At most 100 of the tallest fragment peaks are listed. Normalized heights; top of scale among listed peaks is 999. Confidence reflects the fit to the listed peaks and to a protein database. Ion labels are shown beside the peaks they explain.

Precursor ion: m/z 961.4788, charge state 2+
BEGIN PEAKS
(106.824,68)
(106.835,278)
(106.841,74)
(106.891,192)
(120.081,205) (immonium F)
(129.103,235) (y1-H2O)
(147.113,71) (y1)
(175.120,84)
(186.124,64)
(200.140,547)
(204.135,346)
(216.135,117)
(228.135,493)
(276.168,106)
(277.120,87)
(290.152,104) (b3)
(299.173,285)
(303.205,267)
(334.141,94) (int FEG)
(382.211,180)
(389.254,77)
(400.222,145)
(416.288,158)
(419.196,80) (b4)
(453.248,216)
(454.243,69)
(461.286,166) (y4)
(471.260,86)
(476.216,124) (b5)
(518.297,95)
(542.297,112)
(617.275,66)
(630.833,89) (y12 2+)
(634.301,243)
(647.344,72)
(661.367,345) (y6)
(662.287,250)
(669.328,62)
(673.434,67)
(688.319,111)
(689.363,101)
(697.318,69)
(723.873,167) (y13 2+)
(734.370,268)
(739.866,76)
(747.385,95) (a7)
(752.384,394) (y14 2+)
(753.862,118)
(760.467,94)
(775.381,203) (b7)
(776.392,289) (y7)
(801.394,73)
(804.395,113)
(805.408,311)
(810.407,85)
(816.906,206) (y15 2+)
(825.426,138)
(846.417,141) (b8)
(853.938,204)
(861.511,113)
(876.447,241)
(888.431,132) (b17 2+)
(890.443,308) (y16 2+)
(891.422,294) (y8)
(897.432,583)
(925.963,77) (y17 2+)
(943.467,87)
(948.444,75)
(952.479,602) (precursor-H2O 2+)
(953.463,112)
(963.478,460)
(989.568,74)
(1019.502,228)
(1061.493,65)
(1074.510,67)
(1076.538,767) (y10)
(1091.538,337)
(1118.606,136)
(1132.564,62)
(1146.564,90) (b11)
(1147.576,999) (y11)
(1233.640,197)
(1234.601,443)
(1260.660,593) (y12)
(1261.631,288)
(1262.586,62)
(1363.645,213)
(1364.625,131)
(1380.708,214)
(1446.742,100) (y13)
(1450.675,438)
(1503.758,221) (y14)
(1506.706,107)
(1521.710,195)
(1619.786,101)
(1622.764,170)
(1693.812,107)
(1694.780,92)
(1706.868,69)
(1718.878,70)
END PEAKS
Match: AAFEGWLAGKDDAEASRK (confident, 99%)
Modified residues: none | Calculated mass: 1920.9330 Da | Precursor error: +5.2 ppm | Explained intensity: 37% | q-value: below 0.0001 | Protein match: Pyruvate:ferredoxin oxidoreductase (poR, Q726T1) | Protein positions: 908-925 | Measured neutral mass: 1920.943 Da

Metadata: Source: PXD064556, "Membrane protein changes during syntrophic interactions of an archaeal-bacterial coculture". Organisms in this study: Nitratidesulfovibrio vulgaris str. Hildenborough and Methanococcus maripaludis S2. Conditions of this sample: material: whole cells; medium: CCMA medium, anaerobic, 37 °C; time: stationary phase. The digest was prepared with trypsin. Run on Orbitrap Exploris 480, fragmented with HCD.